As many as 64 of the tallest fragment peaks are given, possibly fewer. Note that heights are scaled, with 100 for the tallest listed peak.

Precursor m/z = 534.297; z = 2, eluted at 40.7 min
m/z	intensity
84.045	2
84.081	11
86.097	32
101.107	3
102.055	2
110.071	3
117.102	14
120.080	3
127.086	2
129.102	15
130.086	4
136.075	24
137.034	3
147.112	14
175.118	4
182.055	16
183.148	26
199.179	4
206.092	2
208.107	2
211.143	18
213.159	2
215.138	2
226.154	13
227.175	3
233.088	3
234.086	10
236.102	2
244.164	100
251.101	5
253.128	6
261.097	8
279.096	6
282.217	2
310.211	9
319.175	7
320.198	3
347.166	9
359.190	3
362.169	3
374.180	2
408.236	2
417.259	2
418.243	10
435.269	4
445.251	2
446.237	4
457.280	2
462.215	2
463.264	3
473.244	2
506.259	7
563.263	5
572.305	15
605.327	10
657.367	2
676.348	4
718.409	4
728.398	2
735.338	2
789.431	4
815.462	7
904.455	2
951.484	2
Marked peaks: y1+ (147.11), y2+ (244.16), y3+ (359.19), y4+ (506.26), y5+ (605.33), y6+ (718.41), y7+ (815.46), y7++ (408.24), b2+ (253.13), b4+ (463.26), y1-H2O+ (129.10), y1-NH3+ (130.09), y2-H2O+ (226.15), y8-NH3+ (951.48), b4-H2O+ (445.25), a4+ (435.27), internal-PI-CO (183.15), internal-PI (211.14), internal-IV (213.16), internal-PIV (310.21), internal-VFD (362.17), internal-PIVF (457.28), internal-PIVFD (572.31), imm. K-NH3 (84.08), imm. L/I (86.10), imm. K (101.11), imm. H (110.07), imm. F (120.08)
Leading candidate: VH(ox)PIVFDPK [75%]; alternatively something unlisted [25%]
Observed mass: 1066.579 Da

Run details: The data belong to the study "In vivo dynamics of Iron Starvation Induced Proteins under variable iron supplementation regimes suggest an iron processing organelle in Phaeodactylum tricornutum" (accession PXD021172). The sample material stems from Phaeodactylum tricornutum. Peptides were produced with trypsin as the protease. MS/MS acquired on Q Exactive Plus.